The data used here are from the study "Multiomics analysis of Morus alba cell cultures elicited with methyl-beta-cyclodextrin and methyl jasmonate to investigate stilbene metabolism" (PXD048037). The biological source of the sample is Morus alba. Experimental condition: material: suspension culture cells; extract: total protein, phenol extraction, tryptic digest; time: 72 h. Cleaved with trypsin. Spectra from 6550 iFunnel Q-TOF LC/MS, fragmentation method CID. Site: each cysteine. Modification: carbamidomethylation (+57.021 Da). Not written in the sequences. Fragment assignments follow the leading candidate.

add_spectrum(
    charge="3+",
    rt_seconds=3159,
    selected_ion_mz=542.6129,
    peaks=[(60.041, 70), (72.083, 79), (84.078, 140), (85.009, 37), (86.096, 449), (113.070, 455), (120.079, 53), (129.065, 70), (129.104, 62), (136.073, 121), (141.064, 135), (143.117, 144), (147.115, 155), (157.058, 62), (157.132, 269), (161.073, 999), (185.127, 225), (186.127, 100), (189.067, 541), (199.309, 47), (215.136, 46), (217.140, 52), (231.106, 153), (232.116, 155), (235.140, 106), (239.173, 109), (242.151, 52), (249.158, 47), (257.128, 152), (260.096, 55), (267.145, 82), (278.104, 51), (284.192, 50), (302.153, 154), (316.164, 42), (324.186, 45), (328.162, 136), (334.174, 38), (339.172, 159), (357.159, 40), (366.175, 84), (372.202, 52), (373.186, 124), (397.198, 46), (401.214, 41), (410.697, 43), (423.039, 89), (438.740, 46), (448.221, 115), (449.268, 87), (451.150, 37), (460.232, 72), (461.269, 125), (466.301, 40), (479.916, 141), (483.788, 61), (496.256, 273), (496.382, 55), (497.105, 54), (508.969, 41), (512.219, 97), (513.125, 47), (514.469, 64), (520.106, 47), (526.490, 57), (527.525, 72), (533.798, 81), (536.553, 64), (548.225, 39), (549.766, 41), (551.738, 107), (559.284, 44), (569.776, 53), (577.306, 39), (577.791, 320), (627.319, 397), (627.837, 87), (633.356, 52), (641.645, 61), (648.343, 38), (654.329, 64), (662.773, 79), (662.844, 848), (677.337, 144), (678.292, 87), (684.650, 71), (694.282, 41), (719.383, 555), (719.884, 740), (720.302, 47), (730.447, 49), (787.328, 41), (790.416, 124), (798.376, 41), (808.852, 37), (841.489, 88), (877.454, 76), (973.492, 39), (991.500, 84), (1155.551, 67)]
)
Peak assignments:
mz,ion
161.073,a2
662.844,y12²⁺
719.884,y13²⁺ iso1
719.383,y13²⁺
189.067,b2
86.096,Imm-L/I
627.319,y11²⁺
577.791,y10²⁺
496.256,y9²⁺
157.132,int(LA-CO)
185.127,int(LA)
339.172,y6²⁺
147.115,y1
302.153,b3
677.337,y6
461.269,y4
373.186,b4
790.416,y7
136.073,Imm-Y
991.500,y9
72.083,Imm-V
877.454,y8
654.329,y12-NH3²⁺
973.492,y9-H2O
334.174,int(AVY)
Top hit: GMLAVYNSLSEEGKK
Posterior probability: 0.99
PTMs: none
Bonds covered: 10 of 14
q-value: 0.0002
From protein: Acetohydroxy-acid reductoisomerase (L484_004803, W9R9X3)
Residues: 354-368
Residues the ladder does not order: G1-M2, S10-E11, E12-K14